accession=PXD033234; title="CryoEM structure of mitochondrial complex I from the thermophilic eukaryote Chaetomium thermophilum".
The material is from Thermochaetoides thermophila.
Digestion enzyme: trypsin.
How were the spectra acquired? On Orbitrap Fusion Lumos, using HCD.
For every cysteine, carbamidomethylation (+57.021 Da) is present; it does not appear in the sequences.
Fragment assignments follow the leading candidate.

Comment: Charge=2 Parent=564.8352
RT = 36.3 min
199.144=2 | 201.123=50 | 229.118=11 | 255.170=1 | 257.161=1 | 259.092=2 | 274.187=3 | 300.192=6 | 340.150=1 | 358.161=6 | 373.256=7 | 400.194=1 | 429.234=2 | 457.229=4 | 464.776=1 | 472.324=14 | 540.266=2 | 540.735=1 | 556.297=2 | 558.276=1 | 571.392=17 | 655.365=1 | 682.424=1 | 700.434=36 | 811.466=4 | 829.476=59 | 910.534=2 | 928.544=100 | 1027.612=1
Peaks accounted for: {"internal VV": 199.144, "b2": 201.123, "internal VE": 229.118, "y2-NH3": 257.161, "internal EE": 259.092, "y2": 274.187, "b3": 300.192, "internal VEE-H2O": 340.150, "internal VEE": 358.161, "y3": 373.256, "b4": 429.234, "internal VVEE": 457.229, "y8++": 464.776, "y4": 472.324, "b5-H2O": 540.266, "b5": 558.276, "y5": 571.392, "y6-H2O": 682.424, "y6": 700.434, "y7-H2O": 811.466, "y7": 829.476, "y8-H2O": 910.534, "y8": 928.544, "y9": 1027.612}
First choice: TVVEEVVVVR
Assignment confidence: 0.99
Theoretical neutral mass: 1127.6550 Da
Intensity explained: 98%
Protein: MICOS complex subunit MIC12 (CTHT_0051960, G0SDJ0)
Protein positions: 150-159
Measured neutral mass: 1127.656 Da
Order not fixed by the main ion series: V9-R10